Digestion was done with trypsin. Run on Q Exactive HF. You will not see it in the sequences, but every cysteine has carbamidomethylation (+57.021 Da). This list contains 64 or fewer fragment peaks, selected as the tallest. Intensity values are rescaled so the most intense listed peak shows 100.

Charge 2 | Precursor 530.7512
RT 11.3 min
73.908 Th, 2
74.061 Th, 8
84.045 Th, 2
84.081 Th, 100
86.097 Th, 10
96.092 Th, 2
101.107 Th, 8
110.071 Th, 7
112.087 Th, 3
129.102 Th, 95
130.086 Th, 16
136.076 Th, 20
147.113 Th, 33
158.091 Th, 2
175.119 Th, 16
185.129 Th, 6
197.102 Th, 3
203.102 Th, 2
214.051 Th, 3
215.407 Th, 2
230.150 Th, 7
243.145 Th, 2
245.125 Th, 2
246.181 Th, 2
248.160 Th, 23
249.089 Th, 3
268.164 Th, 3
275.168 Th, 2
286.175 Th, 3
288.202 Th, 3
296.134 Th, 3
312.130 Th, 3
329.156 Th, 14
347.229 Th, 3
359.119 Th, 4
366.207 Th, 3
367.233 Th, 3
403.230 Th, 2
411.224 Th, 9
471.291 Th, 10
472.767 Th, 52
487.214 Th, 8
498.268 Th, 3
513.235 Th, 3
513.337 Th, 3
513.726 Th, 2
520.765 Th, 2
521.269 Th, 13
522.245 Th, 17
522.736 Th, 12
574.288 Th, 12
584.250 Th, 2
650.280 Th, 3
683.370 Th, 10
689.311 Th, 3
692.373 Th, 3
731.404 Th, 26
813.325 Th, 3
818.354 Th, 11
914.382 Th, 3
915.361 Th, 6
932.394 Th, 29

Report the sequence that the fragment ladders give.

The 2+ precursor at m/z 530.7512 corresponds to a neutral mass of 1059.488 Da.

y series, read from the C-terminus, beginning at water plus a proton (19.018):
y1 147.113: +128.095 = K
y2 248.160: +101.047 = T
y3 411.224: +163.064 = Y
y4 574.288: +163.064 = Y
y5 689.311: +115.023 = D
y6 818.354: +129.043 = E
y7 932.394: +114.040 = N
Mass difference, last y ion to MH+: 128.10 = K

b ladder as read from the N-terminus, with a proton (1.007) as the base:
b2 243.145: +242.138 = possibly E + L/I, or K + N
b4 487.214: +244.069 = possibly D + E, or M(+15.99) + P
b5 650.280: +163.066 = Y
b7 914.382: +264.102 = possibly T + Y
What is left from the last b ion to MH+ less water: 128.10 = K

It matches KNEDYYTK, which is 1059.487 Da by calculation.

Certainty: 0.99
Fragment assignments:
74.061 → imm T
84.045 → imm E-H2O
84.081 → imm K-NH3
101.107 → a1
129.102 → y1-H2O
130.086 → y1-NH3
136.076 → imm Y
147.113 → y1
230.150 → y2-H2O
243.145 → b2
248.160 → y2
359.119 → internal NED
411.224 → y3
487.214 → b4
522.245 → precursor-NH3 2+
574.288 → y4
650.280 → b5
689.311 → y5
818.354 → y6
914.382 → b7
915.361 → y7-NH3
932.394 → y7